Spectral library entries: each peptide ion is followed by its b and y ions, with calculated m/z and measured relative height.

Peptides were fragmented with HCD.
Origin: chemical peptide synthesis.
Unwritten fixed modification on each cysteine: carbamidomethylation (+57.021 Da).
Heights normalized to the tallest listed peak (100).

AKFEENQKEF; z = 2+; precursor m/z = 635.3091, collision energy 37
166.086	46	y1
200.139	100	b2
295.129	6	y2
347.208	48	b3
423.224	54	y3
476.250	14	b4
488.248	3	b8++
551.282	10	y4
552.770	6	b9++
599.791	3	y9++
605.293	15	b5
665.325	14	y5
719.336	11	b6
794.368	13	y6
847.394	15	b7
923.411	15	y7
975.489	6	b8
1070.479	23	y8

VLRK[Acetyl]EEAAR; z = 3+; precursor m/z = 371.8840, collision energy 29
175.119	9	y1
213.160	1	b2
246.156	4	y2
270.187	1	b4++
317.193	11	y3
369.261	1	b3
446.236	9	y4
451.246	36	y7++
507.788	100	y8++
575.278	3	y5
668.409	2	b5
745.384	5	y6

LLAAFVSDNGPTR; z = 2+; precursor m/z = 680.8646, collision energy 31
175.119	7	y1
227.175	60	b2
298.213	50	b3
369.250	14	b4
373.219	5	y3
423.209	2	y8++
430.241	8	y4
496.743	2	y9++
516.318	4	b5
544.284	37	y5
615.386	2	b6
659.311	18	y6
746.343	100	y7
845.411	85	y8
992.480	86	y9
1063.517	47	y10
1134.554	95	y11
1247.638	6	y12

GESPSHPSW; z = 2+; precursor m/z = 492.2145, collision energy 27
187.071	100	b2
205.097	19	y1
274.103	27	b3
292.129	8	y2
355.666	37	y6++
389.182	43	y3
399.182	64	y7++
526.241	8	y4
595.247	4	b6
613.273	15	y5
710.326	72	y6
779.332	9	b8
797.358	78	y7

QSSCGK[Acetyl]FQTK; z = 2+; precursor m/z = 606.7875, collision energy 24
147.113	24	y1
216.098	30	b2
248.160	48	y2
303.130	20	b3
376.219	29	y3
455.726	44	y7++
463.161	3	b4
499.242	38	y8++
520.182	32	b5
523.287	84	y4
542.758	8	y9++
690.288	4	b6
693.393	23	y5
750.414	100	y6
837.356	3	b7
910.445	32	y7
965.415	1	b8
997.477	59	y8
1084.509	27	y9

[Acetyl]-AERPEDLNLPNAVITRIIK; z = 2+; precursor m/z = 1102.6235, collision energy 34
147.113	4	y1
243.098	4	b2
260.197	3	y2
373.281	1	y3
399.199	41	b3
496.251	2	b4
529.382	3	y4
540.770	2	b9++
625.294	16	b5
630.430	2	y5
681.836	8	b12++
740.321	100	b6
743.514	4	y6
842.582	2	y7
853.405	4	b7
903.528	5	y16++
913.619	3	y8
916.487	16	b16++
967.448	9	b8
973.029	10	b17++
981.578	16	y17++
1029.571	12	b18++
1080.532	19	b9
1124.715	18	y10
1237.799	4	y11
1291.628	2	b11
1351.842	5	y12
1362.665	2	b12
1461.733	5	b13
1464.926	38	y13
1574.817	2	b14
1579.953	5	y14
1806.048	5	y16

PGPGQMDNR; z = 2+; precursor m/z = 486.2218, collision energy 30
155.081	31	b2
175.119	5	y1
289.162	58	y2
309.156	5	b4
404.189	8	y3
409.185	100	y7++
437.214	3	b5
437.695	29	y8++
535.229	23	y4
568.255	2	b6
663.288	13	y5
683.282	21	b7
720.309	35	y6
817.362	36	y7
874.384	66	y8

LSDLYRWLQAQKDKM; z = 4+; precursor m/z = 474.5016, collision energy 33
150.058	46	y1
201.123	79	b2
278.153	29	y2
316.150	19	b3
360.689	19	y6++
393.180	28	y3
424.718	5	y7++
467.743	5	b7++
481.260	5	y8++
521.275	45	y4
527.285	24	y12+++
565.628	24	y13+++
594.638	56	y14+++
649.334	20	y5
652.351	39	y10++
720.371	59	y6
733.882	100	y11++
748.399	10	b6
790.424	73	y12++
847.938	24	y13++
848.429	57	y7
934.478	36	b7
961.514	6	y8

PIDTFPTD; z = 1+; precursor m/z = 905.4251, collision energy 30
211.144	13	b2
235.092	13	y2
326.171	100	b3
332.145	51	y3
427.219	80	b4
479.214	18	y4
574.287	30	b5

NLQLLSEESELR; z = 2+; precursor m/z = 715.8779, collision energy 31
175.119	9	y1
228.134	27	b2
288.203	14	y2
356.193	64	b3
417.246	3	y3
469.277	23	b4
504.278	14	y4
582.361	3	b5
633.320	17	y5
762.363	22	y6
849.395	100	y7
962.479	83	y8
1075.563	66	y9
1203.622	33	y10

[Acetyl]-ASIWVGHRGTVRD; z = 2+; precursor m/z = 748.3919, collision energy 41
201.087	55	b2
290.146	9	y2
314.171	100	b3
352.196	1	y6++
389.214	7	y3
420.725	6	y7++
449.236	5	y8++
490.262	10	y4
498.770	5	y9++
500.250	41	b4
503.764	1	b9++
547.283	35	y5
591.810	7	y10++
599.319	3	b5
648.352	5	y11++
681.873	14	b12++
691.868	2	y12++
703.385	3	y6
793.399	3	b7
897.465	3	y8
949.500	3	b8
996.533	2	y9
1206.638	2	b11

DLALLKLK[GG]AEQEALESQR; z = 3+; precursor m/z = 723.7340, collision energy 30
175.119	15	y1
229.118	81	b2
300.155	100	b3
303.178	7	y2
390.210	32	y3
413.239	37	b4
480.741	8	y8++
519.252	41	y4
526.324	10	b5
632.336	51	y5
701.850	9	y11++
703.373	68	y6
758.392	14	y12++
767.503	9	b7
822.439	56	y13++
832.416	65	y7
878.981	74	y14++
890.496	7	b15++
935.523	42	y15++
960.474	35	y8
971.042	75	y16++
1089.517	21	y9
1160.554	25	y10
1402.692	9	y11

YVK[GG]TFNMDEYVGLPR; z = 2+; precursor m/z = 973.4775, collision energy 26
175.119	3	y1
263.139	9	b2
272.172	35	y2
385.256	4	y3
442.277	33	y4
505.277	42	b3
541.346	10	y5
606.325	10	b4
704.409	13	y6
753.393	8	b5
842.412	100	y13++
867.436	4	b6
891.946	10	y14++
948.479	23	y8
998.476	5	b7
1079.519	22	y9
1193.562	39	y10
1242.546	8	b9
1340.630	41	y11
1441.678	76	y12
1504.678	7	b11
1674.783	7	b13
1683.816	6	y13

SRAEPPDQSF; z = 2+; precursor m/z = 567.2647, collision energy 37
166.086	40	y1
244.140	7	b2
253.118	23	y2
271.140	10	b5++
315.178	6	b3
319.666	7	b6++
377.180	4	b7++
381.177	1	y3
441.209	4	b8++
444.220	100	b4
484.725	3	b9++
541.273	35	b5
593.257	3	y5
690.309	14	y6
753.353	84	b7
881.411	19	b8
968.443	3	b9